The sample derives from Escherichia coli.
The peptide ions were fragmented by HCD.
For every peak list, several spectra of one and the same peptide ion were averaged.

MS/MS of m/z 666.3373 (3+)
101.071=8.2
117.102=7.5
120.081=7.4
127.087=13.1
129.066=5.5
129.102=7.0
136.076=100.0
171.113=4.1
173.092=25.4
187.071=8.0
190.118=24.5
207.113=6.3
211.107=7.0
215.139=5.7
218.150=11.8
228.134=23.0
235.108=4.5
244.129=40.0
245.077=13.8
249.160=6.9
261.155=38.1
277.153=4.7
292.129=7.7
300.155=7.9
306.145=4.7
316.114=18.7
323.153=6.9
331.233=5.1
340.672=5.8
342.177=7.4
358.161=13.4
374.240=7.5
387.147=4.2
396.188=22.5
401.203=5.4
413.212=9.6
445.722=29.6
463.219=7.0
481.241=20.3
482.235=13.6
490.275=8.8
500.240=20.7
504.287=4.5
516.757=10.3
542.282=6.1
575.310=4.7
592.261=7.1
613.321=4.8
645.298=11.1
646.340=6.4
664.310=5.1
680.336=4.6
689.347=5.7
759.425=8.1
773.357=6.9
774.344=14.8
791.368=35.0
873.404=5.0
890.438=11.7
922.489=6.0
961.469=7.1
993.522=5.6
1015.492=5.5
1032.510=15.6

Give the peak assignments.
immonium Q (101.071); immonium Y (136.076); internal VA (171.113); y1-NH3+ (173.092); internal AD (187.071); y1+ (190.118); internal AY-CO (207.113); b2-NH3+ (211.107); b2+ (228.134); internal AY (235.108); y2-NH3+ (244.129); internal DE (245.077); internal YL-CO (249.160); y2+ (261.155); internal YL (277.153); internal YQ (292.129); internal LAD (300.155); internal AAY (306.145); internal ADE (316.114); b3+ (342.177); internal DEI (358.161); y3+ (374.240); b4-NH3+ (396.188); b4+ (413.212); internal YLAD (463.219); b5-H2O+ (482.235); b6-H2O+ (645.298); y6+ (689.347); b7-H2O+ (773.357); b7-NH3+ (774.344); b7+ (791.368); b8-NH3+ (873.404); b8+ (890.438); b9+ (961.469); b10-NH3+ (1015.492); b10+ (1032.510)

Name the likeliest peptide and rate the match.
1) VQNASYQVAAYLADEIAK[Carbamyl] (confident)

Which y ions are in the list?
y1, y2, y3 and y6.

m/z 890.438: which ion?
m/z 890.438 corresponds to b8+, i.e. the first 8 residues (VQNASYQV), charge 1+.